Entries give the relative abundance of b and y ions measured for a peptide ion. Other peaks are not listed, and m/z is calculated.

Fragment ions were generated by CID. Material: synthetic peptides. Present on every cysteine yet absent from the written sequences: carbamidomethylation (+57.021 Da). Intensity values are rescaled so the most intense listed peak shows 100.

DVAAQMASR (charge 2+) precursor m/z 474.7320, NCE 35
175.119 15 y1
215.103 42 b2
262.151 23 y2
286.140 27 b3
296.647 5 y5^2+
332.166 2 y6^2+
333.188 19 y3
357.177 23 b4
367.684 21 y7^2+
417.219 8 y8^2+
464.229 35 y4
485.235 9 b5
592.287 39 y5
616.276 12 b6
663.324 36 y6
687.313 16 b7
734.361 100 y7
774.345 13 b8
833.430 1 y8

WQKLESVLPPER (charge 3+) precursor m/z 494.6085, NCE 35
152.584 1 y2^2+
175.119 23 y1
201.111 2 y3^2+
222.124 1 b3^2+
249.637 100 y4^2+
304.162 4 y2
306.179 44 y5^2+
315.145 10 b2
343.187 7 b5^2+
355.713 4 y6^2+
386.703 6 b6^2+
401.214 44 y3
436.237 89 b7^2+
443.240 16 b3
463.751 8 y8^2+
498.267 45 y4
520.293 3 y9^2+
541.306 9 b9^2+
556.324 4 b4
584.340 17 y10^2+
589.832 1 b10^2+
611.351 56 y5
648.370 8 y11^2+
654.353 2 b11^2+
685.367 17 b5
710.420 6 y6
772.399 10 b6
797.452 3 y7
871.467 53 b7
926.494 1 y8
984.551 31 b8
1039.578 1 y9

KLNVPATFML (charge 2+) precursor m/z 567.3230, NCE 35
242.186 1 b2
263.142 4 y2
312.197 1 b6^2+
356.229 1 b3
410.211 2 y3
436.255 8 b8^2+
455.298 32 b4
501.776 100 b9^2+
511.258 8 y4
552.350 4 b5
582.296 1 y5
623.388 1 b6
679.348 17 y6
724.435 2 b7
778.417 1 y7
871.504 10 b8
892.460 4 y8
1002.544 9 b9
1005.544 1 y9

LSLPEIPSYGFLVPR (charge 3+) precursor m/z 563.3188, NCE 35
175.119 4 y1
186.124 1 y3^2+
201.123 3 b2
272.172 10 y2
314.207 2 b3
316.200 9 y5^2+
344.711 7 y6^2+
371.240 38 y3
411.260 6 b4
426.242 10 y7^2+
469.758 13 y8^2+
484.324 37 y4
518.285 100 y9^2+
540.303 39 b5
574.827 2 y10^2+
631.393 12 y5
639.348 1 y11^2+
653.387 40 b6
687.874 7 y12^2+
688.414 22 y6
744.417 10 y13^2+
750.440 3 b7
787.932 2 y14^2+
837.472 5 b8
851.477 1 y7
938.509 3 y8
1000.535 4 b9
1035.562 1 y9
1057.556 6 b10
1204.625 4 b11
1317.709 1 b12

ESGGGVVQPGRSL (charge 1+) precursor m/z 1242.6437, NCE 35
375.235 1 y3
388.146 1 b5
432.257 1 y4
487.215 2 b6
529.309 10 y5
586.283 1 b7
657.368 4 y6
714.342 4 b8
756.436 3 y7
811.394 1 b9
855.505 3 y8
868.416 1 b10
912.526 4 y9
969.548 5 y10
1024.517 23 b11
1026.569 10 y11
1111.549 28 b12
1113.601 100 y12

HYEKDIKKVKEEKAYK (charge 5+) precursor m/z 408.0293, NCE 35
147.113 13 y1
170.441 1 y4^3+
191.110 5 y3^2+
213.455 4 y5^3+
225.103 3 b5^3+
255.158 6 y4^2+
256.469 1 y6^3+
279.637 6 b4^2+
299.168 6 y7^3+
301.130 21 b2
305.496 5 b7^3+
310.176 10 y2
319.679 19 y5^2+
332.190 7 y8^3+
337.151 49 b5^2+
348.194 11 b8^3+
381.213 27 y3
381.217 27 b9^3+
384.200 15 y6^2+
393.693 44 b6^2+
423.915 7 b10^3+
430.172 22 b3
448.248 23 y7^2+
455.282 100 y11^3+
457.740 20 b7^2+
466.930 70 b11^3+
497.782 29 y8^2+
509.308 6 y4
509.944 17 b12^3+
521.788 3 b8^2+
536.322 10 y13^3+
552.642 33 b13^3+
558.267 20 b4
561.830 28 y9^2+
571.322 8 b9^2+
576.321 9 b14^3+
579.337 2 y14^3+
625.877 6 y10^2+
630.676 3 b15^3+
635.369 1 b10^2+
638.351 4 y5
673.294 11 b5
682.419 5 y11^2+
764.412 1 b12^2+
767.393 3 y6
786.378 3 b6
803.980 1 y13^2+
863.978 1 b14^2+
895.488 1 y7
914.473 1 b7
994.557 1 y8

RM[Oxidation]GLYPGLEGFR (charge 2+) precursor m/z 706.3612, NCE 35
304.144 3 b2
322.187 2 y2
361.165 3 b3
379.209 100 y3
388.208 1 y7^2+
396.197 2 b7^2+
452.739 2 b8^2+
469.740 2 y8^2+
474.249 5 b4
508.251 4 y4
517.260 2 b9^2+
526.282 2 y9^2+
545.771 5 b10^2+
554.793 1 y10^2+
619.305 11 b11^2+
621.336 7 y5
628.311 2 y11^2+
637.313 38 b5
678.357 25 y6
734.365 4 b6
775.410 33 y7
791.387 3 b7
904.471 10 b8
938.473 13 y8
1033.514 62 b9
1051.557 4 y9
1090.535 8 b10
1108.579 15 y10
1237.603 27 b11
1255.614 26 y11

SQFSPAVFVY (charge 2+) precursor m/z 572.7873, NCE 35
182.081 15 y1
216.098 2 b2
281.150 7 y2
363.166 2 b3
428.218 58 y3
450.198 8 b4
527.286 11 y4
547.251 2 b5
598.324 1 y5
618.288 2 b6
695.376 13 y6
717.357 100 b7
782.408 3 y7
864.425 15 b8
929.477 1 y8
963.493 30 b9

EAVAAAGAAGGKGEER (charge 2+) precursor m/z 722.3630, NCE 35
201.087 1 b2
300.155 5 b3
304.162 25 y2
371.193 3 b4
402.204 2 y8^2+
433.204 1 y3
437.723 2 y9^2+
442.230 7 b5
466.233 5 y10^2+
490.226 23 y4
501.752 9 y11^2+
513.267 6 b6
537.270 14 y12^2+
570.288 7 b7
572.789 42 y13^2+
618.321 7 y5
622.323 26 y14^2+
641.325 15 b8
657.842 8 y15^2+
675.342 14 y6
712.362 8 b9
732.363 50 y7
769.384 4 b10
803.401 55 y8
826.405 2 b11
874.438 24 y9
931.459 100 y10
954.500 3 b12
1002.496 67 y11
1011.522 2 b13
1073.533 28 y12
1140.564 29 b14
1144.571 18 y13
1243.639 1 y14
1269.607 4 b15

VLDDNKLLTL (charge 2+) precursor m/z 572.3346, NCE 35
213.160 22 b2
233.150 47 y2
294.210 1 y5^2+
328.187 10 b3
343.179 1 b6^2+
346.234 6 y3
351.231 1 y6^2+
399.721 1 b7^2+
443.214 9 b4
456.263 7 b8^2+
459.318 5 y4
466.258 2 y8^2+
506.787 44 b9^2+
522.800 8 y9^2+
557.257 7 b5
587.413 4 y5
685.352 7 b6
701.456 10 y6
798.436 16 b7
816.483 11 y7
911.520 100 b8
931.509 91 y8
1012.567 16 b9
1044.594 2 y9

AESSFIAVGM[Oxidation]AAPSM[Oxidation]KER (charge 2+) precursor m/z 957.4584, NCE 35
288.119 2 b3
304.162 4 y2
375.151 1 b4
432.257 4 y3
522.219 4 b5
526.747 1 y9^2+
555.258 2 y10^2+
579.292 2 y4
604.792 3 y11^2+
635.304 8 b6
640.310 8 y12^2+
666.324 3 y5
696.852 6 y13^2+
706.341 11 b7
763.377 100 y6
770.387 17 y14^2+
805.409 12 b8
813.903 5 y15^2+
834.414 33 y7
857.419 28 y16^2+
862.430 6 b9
870.403 2 b17^2+
905.451 23 y8
1009.466 4 b10
1052.486 15 y9
1080.503 10 b11
1109.508 88 y10
1151.540 24 b12
1208.576 31 y11
1248.593 1 b13
1279.613 46 y12
1335.625 1 b14
1392.697 9 y13
1482.660 1 b15
1539.766 1 y14
1610.755 1 b16
1626.798 1 y15
1739.798 4 b17

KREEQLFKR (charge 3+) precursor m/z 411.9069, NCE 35
143.105 2 b2^2+
152.111 2 y2^2+
175.119 69 y1
225.645 14 y3^2+
272.148 14 b4^2+
285.203 10 b2
303.214 38 y2
336.177 10 b5^2+
346.216 33 y5^2+
392.719 66 b6^2+
410.737 1 y6^2+
414.246 1 b3
450.282 100 y3
466.253 17 b7^2+
475.259 9 y7^2+
530.301 55 b8^2+
543.289 35 b4
553.309 31 y8^2+
563.366 44 y4
671.347 10 b5
691.425 4 y5
784.431 5 b6
820.468 1 y6
931.500 8 b7